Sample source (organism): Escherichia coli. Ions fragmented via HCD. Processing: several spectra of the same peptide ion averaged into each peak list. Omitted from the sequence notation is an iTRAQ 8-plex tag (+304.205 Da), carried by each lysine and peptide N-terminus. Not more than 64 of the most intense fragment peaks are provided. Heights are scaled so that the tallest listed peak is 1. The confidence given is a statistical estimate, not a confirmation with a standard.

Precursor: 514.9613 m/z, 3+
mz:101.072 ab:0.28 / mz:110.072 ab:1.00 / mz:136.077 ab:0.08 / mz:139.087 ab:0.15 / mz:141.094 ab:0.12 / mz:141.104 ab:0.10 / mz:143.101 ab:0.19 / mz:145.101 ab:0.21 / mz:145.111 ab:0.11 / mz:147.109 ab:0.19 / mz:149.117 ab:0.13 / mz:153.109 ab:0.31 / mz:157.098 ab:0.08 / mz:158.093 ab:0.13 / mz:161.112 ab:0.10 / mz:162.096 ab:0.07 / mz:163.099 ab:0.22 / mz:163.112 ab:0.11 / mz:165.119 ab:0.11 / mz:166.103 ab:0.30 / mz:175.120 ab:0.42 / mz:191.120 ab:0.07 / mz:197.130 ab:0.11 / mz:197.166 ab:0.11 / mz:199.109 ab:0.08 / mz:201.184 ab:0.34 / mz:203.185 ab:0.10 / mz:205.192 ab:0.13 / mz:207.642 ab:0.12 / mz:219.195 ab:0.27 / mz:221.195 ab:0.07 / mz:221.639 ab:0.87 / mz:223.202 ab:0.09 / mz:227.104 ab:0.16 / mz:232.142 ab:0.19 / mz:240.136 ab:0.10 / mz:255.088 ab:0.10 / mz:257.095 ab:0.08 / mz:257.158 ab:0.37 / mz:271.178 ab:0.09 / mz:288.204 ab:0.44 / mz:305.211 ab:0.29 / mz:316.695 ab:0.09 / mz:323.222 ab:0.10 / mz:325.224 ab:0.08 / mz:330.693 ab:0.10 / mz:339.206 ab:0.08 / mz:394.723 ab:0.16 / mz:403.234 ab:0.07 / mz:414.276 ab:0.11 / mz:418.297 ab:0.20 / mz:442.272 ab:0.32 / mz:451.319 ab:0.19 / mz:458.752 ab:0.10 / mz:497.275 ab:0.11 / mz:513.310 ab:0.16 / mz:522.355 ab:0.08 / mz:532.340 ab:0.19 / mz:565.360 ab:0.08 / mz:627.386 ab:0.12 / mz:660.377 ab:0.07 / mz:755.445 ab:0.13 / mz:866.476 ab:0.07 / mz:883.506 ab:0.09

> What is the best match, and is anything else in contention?
HAFQQLPELR
Assignment confidence: almost certain

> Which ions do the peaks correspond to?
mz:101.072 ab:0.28 [imm Q] / mz:110.072 ab:1.00 [imm H] / mz:136.077 ab:0.08 [none] / mz:139.087 ab:0.15 [none] / mz:141.094 ab:0.12 [none] / mz:141.104 ab:0.10 [none] / mz:143.101 ab:0.19 [none] / mz:145.101 ab:0.21 [none] / mz:145.111 ab:0.11 [none] / mz:147.109 ab:0.19 [none] / mz:149.117 ab:0.13 [none] / mz:153.109 ab:0.31 [none] / mz:157.098 ab:0.08 [none] / mz:158.093 ab:0.13 [y1-NH3] / mz:161.112 ab:0.10 [none] / mz:162.096 ab:0.07 [none] / mz:163.099 ab:0.22 [none] / mz:163.112 ab:0.11 [none] / mz:165.119 ab:0.11 [none] / mz:166.103 ab:0.30 [none] / mz:175.120 ab:0.42 [y1] / mz:191.120 ab:0.07 [none] / mz:197.130 ab:0.11 [none] / mz:197.166 ab:0.11 [none] / mz:199.109 ab:0.08 [PE-CO internal] / mz:201.184 ab:0.34 [none] / mz:203.185 ab:0.10 [none] / mz:205.192 ab:0.13 [none] / mz:207.642 ab:0.12 [none] / mz:219.195 ab:0.27 [none] / mz:221.195 ab:0.07 [none] / mz:221.639 ab:0.87 [b1++] / mz:223.202 ab:0.09 [none] / mz:227.104 ab:0.16 [PE internal] / mz:232.142 ab:0.19 [none] / mz:240.136 ab:0.10 [none] / mz:255.088 ab:0.10 [none] / mz:257.095 ab:0.08 [none] / mz:257.158 ab:0.37 [b2++] / mz:271.178 ab:0.09 [y2-NH3] / mz:288.204 ab:0.44 [y2] / mz:305.211 ab:0.29 [whole tag] / mz:316.695 ab:0.09 [none] / mz:323.222 ab:0.10 [none] / mz:325.224 ab:0.08 [none] / mz:330.693 ab:0.10 [b3++] / mz:339.206 ab:0.08 [QLP internal] / mz:394.723 ab:0.16 [b4++] / mz:403.234 ab:0.07 [none] / mz:414.276 ab:0.11 [a1] / mz:418.297 ab:0.20 [none] / mz:442.272 ab:0.32 [b1] / mz:451.319 ab:0.19 [none] / mz:458.752 ab:0.10 [b5++] / mz:497.275 ab:0.11 [y4-NH3] / mz:513.310 ab:0.16 [b2] / mz:522.355 ab:0.08 [none] / mz:532.340 ab:0.19 [none] / mz:565.360 ab:0.08 [none] / mz:627.386 ab:0.12 [y5] / mz:660.377 ab:0.07 [b3] / mz:755.445 ab:0.13 [y6] / mz:866.476 ab:0.07 [y7-NH3] / mz:883.506 ab:0.09 [y7]

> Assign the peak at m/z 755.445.
The peak at m/z 755.445 comes from y6, that is, the last 6 residues (QLPELR), charge 1+.

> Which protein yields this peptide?
DNA mismatch repair protein MutS (mutS, P23909), residues 370 to 379.

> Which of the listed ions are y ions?
y1, y2, y5, y6 and y7.